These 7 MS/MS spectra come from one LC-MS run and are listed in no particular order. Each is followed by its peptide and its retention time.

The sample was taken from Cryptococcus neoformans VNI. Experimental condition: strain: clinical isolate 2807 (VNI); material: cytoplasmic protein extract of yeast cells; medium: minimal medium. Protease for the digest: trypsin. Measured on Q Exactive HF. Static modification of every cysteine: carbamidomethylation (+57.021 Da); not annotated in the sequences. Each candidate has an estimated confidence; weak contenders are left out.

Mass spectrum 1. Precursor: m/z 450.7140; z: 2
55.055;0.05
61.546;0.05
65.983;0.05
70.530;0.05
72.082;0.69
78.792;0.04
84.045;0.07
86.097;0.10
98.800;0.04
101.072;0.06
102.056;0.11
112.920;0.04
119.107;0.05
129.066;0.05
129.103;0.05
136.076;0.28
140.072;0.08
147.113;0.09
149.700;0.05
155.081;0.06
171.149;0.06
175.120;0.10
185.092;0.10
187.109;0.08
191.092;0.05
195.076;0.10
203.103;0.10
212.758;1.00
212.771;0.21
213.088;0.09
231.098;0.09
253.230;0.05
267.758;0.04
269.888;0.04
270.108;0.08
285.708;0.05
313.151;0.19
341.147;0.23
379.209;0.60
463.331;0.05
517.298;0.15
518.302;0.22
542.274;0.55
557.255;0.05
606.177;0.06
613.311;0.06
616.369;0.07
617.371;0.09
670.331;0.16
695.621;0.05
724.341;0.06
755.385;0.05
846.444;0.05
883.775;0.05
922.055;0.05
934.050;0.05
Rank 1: ETGAYGFR
Reliability: very strong, 99%
Fragment matches: immonium E-H2O = 84.045, a1 = 102.056, immonium Y = 136.076, y1 = 175.120, a2 = 203.103, b2-H2O = 213.088, b2 = 231.098, b3-H2O = 270.108, b4-H2O = 341.147, y3 = 379.209, y4 = 542.274, y5 = 613.311, y6 = 670.331
Retention time: 37.7 min

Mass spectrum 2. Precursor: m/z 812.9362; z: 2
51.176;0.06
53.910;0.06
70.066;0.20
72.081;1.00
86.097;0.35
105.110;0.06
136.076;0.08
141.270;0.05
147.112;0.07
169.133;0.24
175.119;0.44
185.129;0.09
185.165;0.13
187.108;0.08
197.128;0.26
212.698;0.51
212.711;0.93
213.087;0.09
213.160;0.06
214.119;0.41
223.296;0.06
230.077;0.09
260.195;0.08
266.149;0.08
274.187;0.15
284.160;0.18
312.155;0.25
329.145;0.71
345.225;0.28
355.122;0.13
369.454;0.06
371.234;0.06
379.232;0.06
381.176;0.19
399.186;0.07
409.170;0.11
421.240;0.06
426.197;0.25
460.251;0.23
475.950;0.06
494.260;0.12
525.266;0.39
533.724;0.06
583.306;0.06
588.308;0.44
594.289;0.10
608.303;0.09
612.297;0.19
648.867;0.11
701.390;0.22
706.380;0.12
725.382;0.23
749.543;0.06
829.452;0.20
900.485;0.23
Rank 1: VNDPVSIAQLQDAVR
Reliability: very strong, 99%
Fragment matches: immonium P = 70.066, immonium V = 72.081, immonium L/I = 86.097, internal-PV-CO = 169.133, y1 = 175.119, internal-IA = 185.129, internal-VS = 187.108, internal-PV = 197.128, internal-DP = 213.087, b2 = 214.119, internal-ND = 230.077, internal-PVS-H2O = 266.149, y2 = 274.187, internal-PVS = 284.160, internal-DPV = 312.155, b3 = 329.145, y3 = 345.225, internal-DPVS = 399.186, b4-NH3 = 409.170, b4 = 426.197, y4 = 460.251, b5 = 525.266, y5 = 588.308, b6-H2O = 594.289, b6 = 612.297, y12^2 = 648.867, y6 = 701.390, y13^2 = 706.380, b7 = 725.382, y7 = 829.452, y8 = 900.485
Retention time: 91.4 min

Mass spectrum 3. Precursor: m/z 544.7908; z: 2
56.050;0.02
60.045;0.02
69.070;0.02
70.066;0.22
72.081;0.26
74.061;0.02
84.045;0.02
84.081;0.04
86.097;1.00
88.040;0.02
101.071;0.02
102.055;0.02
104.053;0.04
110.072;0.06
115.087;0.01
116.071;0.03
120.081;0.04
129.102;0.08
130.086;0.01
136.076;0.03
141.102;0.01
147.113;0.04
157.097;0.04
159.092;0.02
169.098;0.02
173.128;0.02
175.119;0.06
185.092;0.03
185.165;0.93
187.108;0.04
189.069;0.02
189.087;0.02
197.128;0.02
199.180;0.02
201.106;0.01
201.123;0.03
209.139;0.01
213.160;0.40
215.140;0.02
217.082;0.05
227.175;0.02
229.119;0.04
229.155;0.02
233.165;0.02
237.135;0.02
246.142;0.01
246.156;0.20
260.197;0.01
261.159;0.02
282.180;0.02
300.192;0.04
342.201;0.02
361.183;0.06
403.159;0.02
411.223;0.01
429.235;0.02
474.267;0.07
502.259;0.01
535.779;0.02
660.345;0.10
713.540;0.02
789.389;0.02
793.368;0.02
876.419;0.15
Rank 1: IVSEWIDAR
Reliability: very strong, 99%
Fragment matches: immonium S = 60.045, immonium V = 72.081, immonium E-H2O = 84.045, immonium L/I = 86.097, immonium D = 88.040, immonium E = 102.055, immonium W = 159.092, internal-VS-H2O = 169.098, y1 = 175.119, a2 = 185.165, internal-VS = 187.108, internal-SE-CO = 189.087, internal-ID-CO = 201.123, b2 = 213.160, internal-SE = 217.082, internal-ID = 229.119, y2 = 246.156, b3-H2O = 282.180, b3 = 300.192, y3 = 361.183, internal-SEW = 403.159, b4-H2O = 411.223, b4 = 429.235, y4 = 474.267, y5 = 660.345, y6 = 789.389, y7 = 876.419
Retention time: 70.4 min

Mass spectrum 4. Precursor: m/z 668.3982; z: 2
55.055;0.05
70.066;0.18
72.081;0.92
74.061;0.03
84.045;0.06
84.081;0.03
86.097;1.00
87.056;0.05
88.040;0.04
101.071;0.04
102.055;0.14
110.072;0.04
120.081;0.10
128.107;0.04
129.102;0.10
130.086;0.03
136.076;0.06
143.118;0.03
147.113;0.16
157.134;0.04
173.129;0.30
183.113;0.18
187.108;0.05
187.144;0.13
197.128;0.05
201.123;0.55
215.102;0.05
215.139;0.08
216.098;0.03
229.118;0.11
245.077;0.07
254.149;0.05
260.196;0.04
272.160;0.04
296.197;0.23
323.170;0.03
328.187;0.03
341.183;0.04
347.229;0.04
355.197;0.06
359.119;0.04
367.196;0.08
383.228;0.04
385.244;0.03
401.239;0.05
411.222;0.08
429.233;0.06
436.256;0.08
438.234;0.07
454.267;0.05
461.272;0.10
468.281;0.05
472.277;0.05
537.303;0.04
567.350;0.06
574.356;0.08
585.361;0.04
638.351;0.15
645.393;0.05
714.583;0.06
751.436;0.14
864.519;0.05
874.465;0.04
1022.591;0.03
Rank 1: VTLSALLTVAGYK
Reliability: very strong, 99%
Fragment matches: immonium V = 72.081, immonium T = 74.061, immonium K-NH3 = 84.081, immonium L/I = 86.097, y1-H2O = 129.102, y1-NH3 = 130.086, immonium Y = 136.076, y1 = 147.113, a2 = 173.129, b2-H2O = 183.113, internal-TL-CO = 187.144, internal-TL-H2O = 197.128, b2 = 201.123, internal-TL = 215.139, internal-LSA-H2O = 254.149, internal-LSA = 272.160, b3-H2O = 296.197, y3 = 367.196, b4-H2O = 383.228, internal-LSAL = 385.244, b4 = 401.239, y4 = 438.234, b5-H2O = 454.267, y9^2 = 468.281, b5 = 472.277, y5 = 537.303, b6-H2O = 567.350, b6 = 585.361, y6 = 638.351, y7 = 751.436, y8 = 864.519, y10 = 1022.591
Retention time: 117.0 min

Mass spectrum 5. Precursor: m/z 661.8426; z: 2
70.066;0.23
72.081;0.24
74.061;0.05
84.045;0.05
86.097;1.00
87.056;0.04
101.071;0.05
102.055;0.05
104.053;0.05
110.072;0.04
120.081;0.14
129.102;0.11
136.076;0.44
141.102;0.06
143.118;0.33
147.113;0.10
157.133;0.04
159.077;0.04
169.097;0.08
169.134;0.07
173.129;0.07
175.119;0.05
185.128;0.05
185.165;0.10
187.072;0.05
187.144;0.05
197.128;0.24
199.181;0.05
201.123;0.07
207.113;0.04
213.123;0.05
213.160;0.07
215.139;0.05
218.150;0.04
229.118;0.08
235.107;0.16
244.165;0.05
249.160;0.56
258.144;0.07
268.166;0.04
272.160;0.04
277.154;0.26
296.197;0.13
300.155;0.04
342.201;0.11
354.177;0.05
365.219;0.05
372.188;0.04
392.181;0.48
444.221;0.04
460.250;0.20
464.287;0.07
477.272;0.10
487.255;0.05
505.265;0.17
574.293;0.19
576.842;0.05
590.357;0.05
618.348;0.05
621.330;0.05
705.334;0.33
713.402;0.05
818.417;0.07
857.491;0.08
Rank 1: YLDLIMNPSTR
Reliability: very strong, 99%
Fragment matches: immonium P = 70.066, immonium T = 74.061, immonium L/I = 86.097, immonium N = 87.056, immonium M = 104.053, immonium Y = 136.076, y1 = 175.119, internal-LD-CO = 201.123, internal-LD = 229.118, a2 = 249.160, b2 = 277.154, internal-LDL = 342.201, b3 = 392.181, y4 = 460.250, a4 = 477.272, b4-H2O = 487.255, b4 = 505.265, y5 = 574.293, a5 = 590.357, b5 = 618.348, y6 = 705.334, y7 = 818.417
Retention time: 89.6 min

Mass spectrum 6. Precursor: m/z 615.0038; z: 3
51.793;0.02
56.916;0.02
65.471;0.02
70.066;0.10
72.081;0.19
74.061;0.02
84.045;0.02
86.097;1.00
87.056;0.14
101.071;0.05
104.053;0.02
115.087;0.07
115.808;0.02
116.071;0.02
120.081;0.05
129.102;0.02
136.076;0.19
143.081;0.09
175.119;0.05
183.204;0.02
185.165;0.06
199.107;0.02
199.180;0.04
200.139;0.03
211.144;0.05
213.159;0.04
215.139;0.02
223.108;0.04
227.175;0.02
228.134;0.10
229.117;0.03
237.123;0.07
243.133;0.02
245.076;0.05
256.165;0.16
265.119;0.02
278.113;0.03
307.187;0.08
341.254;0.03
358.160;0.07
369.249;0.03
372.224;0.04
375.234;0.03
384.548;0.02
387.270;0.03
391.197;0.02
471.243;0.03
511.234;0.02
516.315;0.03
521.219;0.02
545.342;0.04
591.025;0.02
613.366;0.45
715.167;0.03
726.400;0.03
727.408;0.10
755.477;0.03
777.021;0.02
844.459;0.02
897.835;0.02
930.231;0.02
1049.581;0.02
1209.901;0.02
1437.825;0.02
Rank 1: AALIDELYNLNPEVLR
Reliability: very strong, 99%
Fragment matches: immonium P = 70.066, immonium V = 72.081, immonium E-H2O = 84.045, immonium L/I = 86.097, immonium N = 87.056, a2 = 115.087, immonium Y = 136.076, b2 = 143.081, y1 = 175.119, internal-VL-CO = 185.165, internal-LI-CO = 199.180, internal-NL-CO = 200.139, internal-VL = 213.159, internal-EL-CO = 215.139, internal-LI = 227.175, internal-NL = 228.134, internal-ID = 229.117, internal-EL = 243.133, internal-DE = 245.076, b3 = 256.165, internal-YN = 278.113, y5^2 = 307.187, a4 = 341.254, internal-IDE = 358.160, b4 = 369.249, y3 = 387.270, internal-LYN = 391.197, internal-LIDE = 471.243, y4 = 516.315, y5 = 613.366, b7 = 726.400, y6 = 727.408
Retention time: 133.4 min

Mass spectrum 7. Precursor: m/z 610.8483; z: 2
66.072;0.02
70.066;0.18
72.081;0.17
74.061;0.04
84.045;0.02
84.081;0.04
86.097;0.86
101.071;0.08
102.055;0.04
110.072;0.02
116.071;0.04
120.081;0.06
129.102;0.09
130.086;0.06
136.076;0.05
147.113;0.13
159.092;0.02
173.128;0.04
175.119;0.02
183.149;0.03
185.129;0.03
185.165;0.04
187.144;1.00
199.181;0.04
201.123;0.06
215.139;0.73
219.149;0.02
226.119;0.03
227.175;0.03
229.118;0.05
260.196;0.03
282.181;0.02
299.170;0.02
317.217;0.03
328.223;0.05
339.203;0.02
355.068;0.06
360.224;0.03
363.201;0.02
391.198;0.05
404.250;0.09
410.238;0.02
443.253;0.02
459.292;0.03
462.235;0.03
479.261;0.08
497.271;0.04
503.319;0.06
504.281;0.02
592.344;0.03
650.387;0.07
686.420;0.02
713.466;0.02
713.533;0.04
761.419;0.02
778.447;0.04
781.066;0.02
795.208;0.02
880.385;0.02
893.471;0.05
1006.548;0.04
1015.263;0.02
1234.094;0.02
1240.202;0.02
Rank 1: TLIDQFVSGIK
Reliability: very strong, 99%
Fragment matches: immonium V = 72.081, a1 = 74.061, immonium Q-NH3 = 84.045, immonium K-NH3 = 84.081, immonium L/I = 86.097, immonium Q = 101.071, immonium F = 120.081, y1-H2O = 129.102, y1-NH3 = 130.086, y1 = 147.113, a2 = 187.144, internal-LI-CO = 199.181, internal-ID-CO = 201.123, b2 = 215.139, internal-LI = 227.175, internal-ID = 229.118, y2 = 260.196, y3 = 317.217, b3 = 328.223, internal-FVSG = 391.198, y4 = 404.250, b4 = 443.253, internal-QFVS = 462.235, y5 = 503.319, y6 = 650.387, y7-NH3 = 761.419, y7 = 778.447, y8 = 893.471, y9 = 1006.548
Retention time: 109.4 min